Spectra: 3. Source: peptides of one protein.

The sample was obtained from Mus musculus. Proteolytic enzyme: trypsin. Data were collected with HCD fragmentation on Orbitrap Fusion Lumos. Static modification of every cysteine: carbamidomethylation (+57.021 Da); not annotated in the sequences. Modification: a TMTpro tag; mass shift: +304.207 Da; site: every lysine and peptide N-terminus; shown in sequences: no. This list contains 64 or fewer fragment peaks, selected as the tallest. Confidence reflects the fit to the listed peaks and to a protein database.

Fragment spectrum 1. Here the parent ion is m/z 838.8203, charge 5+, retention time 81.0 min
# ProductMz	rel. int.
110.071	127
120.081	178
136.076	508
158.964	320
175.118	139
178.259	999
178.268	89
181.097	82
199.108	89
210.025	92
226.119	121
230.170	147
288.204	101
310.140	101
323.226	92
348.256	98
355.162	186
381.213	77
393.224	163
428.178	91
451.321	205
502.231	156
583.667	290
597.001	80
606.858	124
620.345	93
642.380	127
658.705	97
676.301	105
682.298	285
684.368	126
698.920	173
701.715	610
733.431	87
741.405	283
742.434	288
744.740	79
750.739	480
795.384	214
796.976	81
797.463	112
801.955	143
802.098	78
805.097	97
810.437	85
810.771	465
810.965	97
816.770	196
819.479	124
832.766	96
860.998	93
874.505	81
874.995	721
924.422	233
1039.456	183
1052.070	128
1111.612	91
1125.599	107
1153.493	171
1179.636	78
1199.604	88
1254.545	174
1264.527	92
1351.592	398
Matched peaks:
175.118 → y1 +R
393.224 → y3 +AF
682.298 → y5 +CE
795.384 → y6 +I
924.422 → y7 +E
1039.456 → y8 +D
1153.493 → y9 +N
1254.545 → y10 +T
1351.592 → y11 +P
676.301 → y11^2+
606.858 → b5^2+
642.380 → b6^2+ +A
698.920 → b7^2+ +L
742.434 → b8^2+ +S
810.965 → b9^2+ +H
874.995 → b10^2+ +Q
583.667 → b10^3+
658.705 → b12^3+ +PQ
1052.070 → b13^2+ +E
701.715 → b13^3+
1125.599 → b14^2+ +F
750.739 → b14^3+
816.770 → b16^3+ +PT
733.431 → b8-H2O^2+
801.955 → b9-H2O^2+
181.097 → internal PT-H2O
199.108 → internal PT
226.119 → internal QP
355.162 → internal PQE
428.178 → internal PTND
502.231 → internal PQEF
110.071 → Imm-H
120.081 → Imm-F
136.076 → Imm-Y
Leading candidate: KLCMAALSHQPQEFPTYVEPTNDEICEAFR, secure, 99%

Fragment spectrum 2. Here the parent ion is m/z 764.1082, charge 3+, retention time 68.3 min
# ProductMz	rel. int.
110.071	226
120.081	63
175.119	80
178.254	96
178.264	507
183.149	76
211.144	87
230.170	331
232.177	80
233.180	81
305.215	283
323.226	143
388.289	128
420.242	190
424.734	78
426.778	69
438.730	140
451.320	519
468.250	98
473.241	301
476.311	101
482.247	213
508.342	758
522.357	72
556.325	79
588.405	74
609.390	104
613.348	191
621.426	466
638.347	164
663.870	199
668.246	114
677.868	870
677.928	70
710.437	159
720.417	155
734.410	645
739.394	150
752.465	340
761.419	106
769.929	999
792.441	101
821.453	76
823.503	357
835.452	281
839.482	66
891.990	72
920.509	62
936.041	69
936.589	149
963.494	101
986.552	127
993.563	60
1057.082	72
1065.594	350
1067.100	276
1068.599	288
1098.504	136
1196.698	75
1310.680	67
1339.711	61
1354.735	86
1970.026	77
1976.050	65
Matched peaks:
451.320 → y1 +K
508.342 → y2 +G
621.426 → y3 +L
752.465 → y4 +M
823.503 → y5 +A
936.589 → y6 +L
1339.711 → y9 +CNE
936.041 → y11^2+ +KV
420.242 → b1 +D
426.778 → b2^2+ +K
476.311 → b3^2+ +V
556.325 → b4^2+ +C
613.348 → b5^2+ +N
1354.735 → b6 +E
677.868 → b6^2+
734.410 → b7^2+ +L
769.929 → b8^2+ +A
835.452 → b9^2+ +M
891.990 → b10^2+ +L
920.509 → b11^2+ +G
761.419 → b8-NH3^2+
305.215 → cleaved tag
Leading candidate: DKVCNELAMLGK, secure, 99%

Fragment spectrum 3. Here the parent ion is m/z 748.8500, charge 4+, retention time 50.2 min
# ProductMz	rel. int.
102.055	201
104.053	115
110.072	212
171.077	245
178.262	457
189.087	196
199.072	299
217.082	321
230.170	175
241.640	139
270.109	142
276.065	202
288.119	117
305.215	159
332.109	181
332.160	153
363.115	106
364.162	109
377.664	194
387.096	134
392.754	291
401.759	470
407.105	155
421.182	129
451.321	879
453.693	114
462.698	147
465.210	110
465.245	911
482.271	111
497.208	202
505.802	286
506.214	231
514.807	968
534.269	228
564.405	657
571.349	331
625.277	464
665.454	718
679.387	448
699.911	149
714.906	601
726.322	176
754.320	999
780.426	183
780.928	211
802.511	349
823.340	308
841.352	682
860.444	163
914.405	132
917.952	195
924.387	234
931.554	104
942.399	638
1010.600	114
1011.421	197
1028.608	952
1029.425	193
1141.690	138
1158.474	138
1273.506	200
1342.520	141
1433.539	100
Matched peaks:
451.321 → y1 +K
564.405 → y2 +I
665.454 → y3 +T
802.511 → y4 +H
401.759 → y4^2+
931.554 → y5 +E
1028.608 → y6 +P
514.807 → y6^2+
1141.690 → y7 +L
571.349 → y7^2+
679.387 → y9^2+ +SE
714.906 → y10^2+ +A
780.426 → y11^2+ +M
860.444 → y12^2+ +C
917.952 → y13^2+ +D
465.245 → b1 +C
625.277 → b2 +C
754.320 → b3 +E
841.352 → b4 +S
942.399 → b5 +T
1029.425 → b6 +S
1158.474 → b7 +E
1273.506 → b8 +D
1433.539 → b9 +C
392.754 → y4-H2O^2+
1010.600 → y6-H2O
505.802 → y6-H2O^2+
823.340 → b4-H2O
924.387 → b5-H2O
1011.421 → b6-H2O
726.322 → a3
914.405 → a5
171.077 → internal ST-H2O
189.087 → internal ST
199.072 → internal ES-H2O
217.082 → internal ES
270.109 → internal ASE-H2O
276.065 → internal DC
288.119 → internal ASE
332.109 → internal SED
363.115 → internal CMA
364.162 → internal PEH
407.105 → internal DCM
465.210 → internal PEHT
102.055 → Imm-E
104.053 → Imm-M
110.072 → Imm-H
305.215 → cleaved tag
780.928 → y11^2+ 13C
Leading candidate: CCESTSEDCMASELPEHTIK, secure, 99%

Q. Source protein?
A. Vitamin D-binding protein (Gc, P21614).

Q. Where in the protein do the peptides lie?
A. DKVCNELAMLGK (26-37), KLCMAALSHQPQEFPTYVEPTNDEICEAFR (120-149), CCESTSEDCMASELPEHTIK (265-284).

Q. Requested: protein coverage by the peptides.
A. The covered part amounts to 62 of 476 residues (13%).